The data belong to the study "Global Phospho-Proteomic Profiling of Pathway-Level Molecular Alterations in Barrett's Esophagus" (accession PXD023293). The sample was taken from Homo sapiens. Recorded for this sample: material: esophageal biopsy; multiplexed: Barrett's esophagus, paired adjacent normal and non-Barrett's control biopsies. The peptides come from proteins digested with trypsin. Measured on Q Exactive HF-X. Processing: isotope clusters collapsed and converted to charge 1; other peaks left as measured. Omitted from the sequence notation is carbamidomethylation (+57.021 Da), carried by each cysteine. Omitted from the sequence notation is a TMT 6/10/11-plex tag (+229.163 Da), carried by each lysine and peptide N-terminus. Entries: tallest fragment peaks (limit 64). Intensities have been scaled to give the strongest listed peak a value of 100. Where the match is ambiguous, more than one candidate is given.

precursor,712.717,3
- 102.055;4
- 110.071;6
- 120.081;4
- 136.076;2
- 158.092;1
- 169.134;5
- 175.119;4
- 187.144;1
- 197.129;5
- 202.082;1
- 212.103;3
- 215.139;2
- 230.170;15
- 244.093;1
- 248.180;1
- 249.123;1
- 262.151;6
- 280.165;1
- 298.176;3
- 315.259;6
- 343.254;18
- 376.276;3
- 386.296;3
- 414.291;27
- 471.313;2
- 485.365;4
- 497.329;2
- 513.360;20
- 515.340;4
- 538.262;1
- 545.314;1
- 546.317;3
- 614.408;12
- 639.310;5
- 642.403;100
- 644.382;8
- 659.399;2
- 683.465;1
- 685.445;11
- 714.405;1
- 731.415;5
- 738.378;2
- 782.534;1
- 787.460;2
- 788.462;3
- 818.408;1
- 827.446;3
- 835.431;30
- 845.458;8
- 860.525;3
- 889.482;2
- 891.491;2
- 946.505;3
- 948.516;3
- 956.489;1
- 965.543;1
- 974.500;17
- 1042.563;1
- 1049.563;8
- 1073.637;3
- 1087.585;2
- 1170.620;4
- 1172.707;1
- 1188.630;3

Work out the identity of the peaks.
835.431 y7; 414.291 b2; 343.254 b1; 974.500 b7; 230.170 cleaved tag; 644.382 b4; 1049.563 y9; 845.458 b6; 315.259 a1; 262.151 y2; 169.134 int(PV-CO); 639.310 y5; 731.415 b5; 197.129 int(PV); 515.340 b3; 102.055 imm E; 1170.620 b9-H2O; 175.119 y1; 120.081 imm F; 948.516 y8; 386.296 a2; 946.505 a7; 298.176 int(PVT); 1188.630 b9; 827.446 b6-H2O; 738.378 y6; 215.139 int(IT); 1087.585 b8; 497.329 b3-H2O; 818.408 y7-NH3; 956.489 b7-H2O; 244.093 int(NE); 249.123 int(TF); 202.082 int(SN); 158.092 y1-NH3; 187.144 int(IT-CO); 538.262 y4; 280.165 int(PVT-H2O)

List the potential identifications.
LATQ[Deamidated]SNEITIPVTFESR
Certainty: confident, 98%
Next best: none

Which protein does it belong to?
Heat shock protein beta-1 (HSPB1, P04792), residues 172 to 188.

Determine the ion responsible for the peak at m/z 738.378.
m/z 738.378 is due to y6, that is, the last 6 residues (VTFESR), charge 1+.